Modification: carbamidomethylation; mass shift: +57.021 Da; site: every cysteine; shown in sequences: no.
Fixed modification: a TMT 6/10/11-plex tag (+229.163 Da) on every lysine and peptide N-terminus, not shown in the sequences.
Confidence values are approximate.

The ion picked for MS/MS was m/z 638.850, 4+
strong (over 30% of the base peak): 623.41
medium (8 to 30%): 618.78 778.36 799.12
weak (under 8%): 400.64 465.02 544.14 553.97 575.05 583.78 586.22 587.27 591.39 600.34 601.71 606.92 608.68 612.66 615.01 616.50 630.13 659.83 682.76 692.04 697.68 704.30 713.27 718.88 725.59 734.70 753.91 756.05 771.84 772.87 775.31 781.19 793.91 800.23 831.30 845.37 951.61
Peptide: KM[Oxidation]EENEKELAACQLR (prob. 0.99)
PTMs: oxidation on M2
Bond coverage: 3 of 14
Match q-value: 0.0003
Precursor neutral mass: 2551.371 Da
Stretches of unproven order: K1-E4, K7-R15
Peak annotations: 553.97 -> b5 2+ | 618.78 -> b6 2+ | 781.19 -> y11 2+

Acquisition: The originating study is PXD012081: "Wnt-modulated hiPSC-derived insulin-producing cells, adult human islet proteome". Sample source (organism): Homo sapiens. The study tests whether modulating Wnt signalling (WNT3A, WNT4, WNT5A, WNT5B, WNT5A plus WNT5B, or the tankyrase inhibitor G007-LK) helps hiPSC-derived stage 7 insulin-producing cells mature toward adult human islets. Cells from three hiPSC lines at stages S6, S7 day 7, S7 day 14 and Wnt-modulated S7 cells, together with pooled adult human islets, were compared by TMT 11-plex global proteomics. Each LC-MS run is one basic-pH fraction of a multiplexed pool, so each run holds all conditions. The sample: run type: fraction series; material: hiPSC-derived pancreatic endocrine cells and adult pancreatic islets (mixed in TMT pool); extract: basic pH reversed-phase peptide fraction. The proteins were cleaved with trypsin. Recorded with CID fragmentation (instrument: Orbitrap Fusion). Fragments were measured at unit resolution, so match them within 0.5 m/z.